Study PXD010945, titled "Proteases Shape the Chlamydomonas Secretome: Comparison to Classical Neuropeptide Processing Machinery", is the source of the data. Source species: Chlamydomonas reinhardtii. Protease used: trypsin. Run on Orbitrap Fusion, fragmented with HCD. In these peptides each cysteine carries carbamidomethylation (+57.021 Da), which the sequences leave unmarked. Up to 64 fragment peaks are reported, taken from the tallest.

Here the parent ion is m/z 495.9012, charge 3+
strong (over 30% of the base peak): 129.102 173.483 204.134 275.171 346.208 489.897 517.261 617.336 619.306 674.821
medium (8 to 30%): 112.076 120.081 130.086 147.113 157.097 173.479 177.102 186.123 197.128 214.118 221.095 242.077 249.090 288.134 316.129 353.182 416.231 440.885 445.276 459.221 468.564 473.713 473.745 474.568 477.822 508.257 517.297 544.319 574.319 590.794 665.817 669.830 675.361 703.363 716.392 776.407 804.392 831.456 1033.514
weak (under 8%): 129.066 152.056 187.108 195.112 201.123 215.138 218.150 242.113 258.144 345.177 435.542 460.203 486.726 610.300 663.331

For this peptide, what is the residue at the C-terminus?
Residue: lysine (K).

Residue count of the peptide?
14 amino acid residues.

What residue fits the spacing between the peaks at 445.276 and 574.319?
The gap comes to 129.043. The residue that fits is glutamate (E), residue mass 129.043.

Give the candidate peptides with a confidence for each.
- M(ox)TGFSDKEEVAAGK (confidence 99%)

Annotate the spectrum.
120.081 immonium F
129.066 int. AG
129.102 y1-H2O
130.086 y1-NH3
147.113 y1
186.123 y2-H2O
187.108 y2-NH3
204.134 y2
221.095 a2
242.113 b3-CH4SO
249.090 b2
258.144 y3-NH3
275.171 y3
346.208 y4
416.231 y8^2
445.276 y5
460.203 int. SDKE
473.745 y9^2
474.568 parent-CH4SO^3
489.897 parent-H2O^3
508.257 y10-H2O^2
517.261 y10^2
574.319 y6
590.794 y11^2
610.300 y12-H2O^2
619.306 y12^2
669.830 y13^2
703.363 y7
831.456 y8
1033.514 y10

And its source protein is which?
DJ-1/PfpI domain-containing protein (CHLRE_01g004900v5, A0A2K3E4Y8), residues 156 to 169.

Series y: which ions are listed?
y1, y2, y3, y4, y5, y6, y7, y8, y9, y10, y11, y12 and y13.

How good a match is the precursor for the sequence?
The theoretical m/z is 495.9012, which gives an error of 0.0 ppm.

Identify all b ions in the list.
b2.